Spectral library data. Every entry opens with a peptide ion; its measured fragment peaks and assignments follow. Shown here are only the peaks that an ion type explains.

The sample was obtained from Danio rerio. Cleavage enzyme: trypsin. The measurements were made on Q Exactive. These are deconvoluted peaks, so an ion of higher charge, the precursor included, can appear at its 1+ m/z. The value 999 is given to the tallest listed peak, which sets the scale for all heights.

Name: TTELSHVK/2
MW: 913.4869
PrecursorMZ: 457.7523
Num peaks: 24
102.055 116 Imm-E
110.072 222 Imm-H
129.102 714 y1-H2O
130.086 619 y1-NH3
147.113 675 y1
175.107 395 a2
185.092 220 b2-H2O
203.102 288 b2
213.087 48 internal-TE-H2O
225.099 62 internal-SH
228.170 116 y2-H2O
231.098 71 internal-TE
237.135 46 internal-HV
246.181 999 y2
314.133 78 b3-H2O
324.166 56 internal-SHV
338.181 59 internal-LSH
383.241 66 y3
467.224 96 internal-ELSH
470.272 187 y4
583.355 251 y5
694.388 123 y6-H2O
712.398 491 y6
813.448 171 y7
Assignment confidence: 99%

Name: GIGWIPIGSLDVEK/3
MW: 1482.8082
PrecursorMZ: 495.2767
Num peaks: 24
102.055 170 Imm-E
129.102 140 y1-H2O
130.086 115 y1-NH3
143.118 999 a2
147.113 226 y1
159.091 405 Imm-W
171.113 166 b2
228.134 44 b3
268.165 46 internal-PIG
276.155 64 y2
357.189 91 internal-IGW
373.171 56 internal-GSLD
375.224 74 y3
386.218 63 a4
414.214 137 b4
490.251 98 y4
499.303 101 a5
527.297 143 b5
603.335 40 y5
624.349 38 b6
690.371 57 y6
747.387 464 y7
860.473 97 y8
957.526 406 y9
Assignment confidence: 99%

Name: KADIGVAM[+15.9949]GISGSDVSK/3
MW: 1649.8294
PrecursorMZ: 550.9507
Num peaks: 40
129.102 165 y1-H2O
130.086 26 y1-NH3
143.118 194 internal-IG-CO
145.061 28 internal-SG
147.113 79 y1
171.113 28 internal-IG
173.129 43 internal-IS-CO
177.069 20 internal-M[+15.9949]G-CO
183.113 19 b2-NH3
200.139 42 b2
201.124 44 internal-IS
205.064 44 internal-M[+15.9949]G
216.134 38 y2-H2O
219.080 50 internal-AM[+15.9949]
228.134 25 internal-GVA
234.145 201 y2
258.145 30 internal-GIS
276.101 51 internal-AM[+15.9949]G
286.138 20 internal-DIG
297.157 18 b3-H2O
315.167 35 b3
318.149 21 internal-VAM[+15.9949]
333.213 91 y3
347.119 119 internal-SGSD
385.206 33 internal-DIGV
428.249 45 b4
448.239 26 y4
485.271 57 b5
535.271 39 y5
556.340 34 a6
584.338 254 b6
592.292 189 y6
627.382 37 a7
655.377 479 b7
661.310 39 y7-H2O
679.325 999 y7
738.410 18 b8-CH4SO
802.412 156 b8
849.427 230 y9
859.430 299 b9
Assignment confidence: 99%